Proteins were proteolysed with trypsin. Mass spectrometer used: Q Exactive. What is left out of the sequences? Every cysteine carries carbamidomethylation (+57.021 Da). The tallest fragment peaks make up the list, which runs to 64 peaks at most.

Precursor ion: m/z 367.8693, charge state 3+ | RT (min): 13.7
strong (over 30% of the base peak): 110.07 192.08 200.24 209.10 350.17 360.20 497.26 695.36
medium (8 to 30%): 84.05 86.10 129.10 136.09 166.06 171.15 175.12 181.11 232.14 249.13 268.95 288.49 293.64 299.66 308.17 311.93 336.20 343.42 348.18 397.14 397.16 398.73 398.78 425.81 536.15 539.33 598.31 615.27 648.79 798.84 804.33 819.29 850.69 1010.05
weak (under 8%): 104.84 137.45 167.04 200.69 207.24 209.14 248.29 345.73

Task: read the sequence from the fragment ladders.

The neutral mass calculated from the precursor m/z 367.8693 and charge 3+ is 1100.586 Da.

y series, C-terminal residue first, counted from water plus a proton (19.018):
y1 175.12: +156.10 = R
y2 232.14: +57.02 = G
y3 360.20: +128.06 = Q
y4 497.26: +137.06 = H
y5 598.31: +101.05 = T
y6 695.36: +97.05 = P
Final y -> MH+: 406.23 = a gap, left open

The b series goes from the N-terminus, and its starting value is a proton (1.007):
b2 209.10: +208.09 = possibly A + H (order not shown)
b3 308.17: +99.07 = V

Given the precursor mass, the b ion at 308.17 and the y ion at 695.36 break bonds that are 99.07 apart: V

These singly charged ions give only part of the sequence: [208.09 Da]VVPTHQGR.

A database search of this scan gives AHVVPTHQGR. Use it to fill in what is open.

208.09 Da is AH, whose residues add up to 208.096.
The whole peptide comes to 1100.584 Da, against 1100.586 measured.

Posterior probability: 99%
Peak annotations:
  84.05 imm. Q-NH3
  110.07 imm. H
  175.12 y1
  181.11 a2
  209.10 b2
  232.14 y2
  249.13 y4^2
  299.66 y5^2
  308.17 b3
  336.20 int. HVV
  348.18 y6^2
  360.20 y3
  497.26 y4
  598.31 y5
  695.36 y6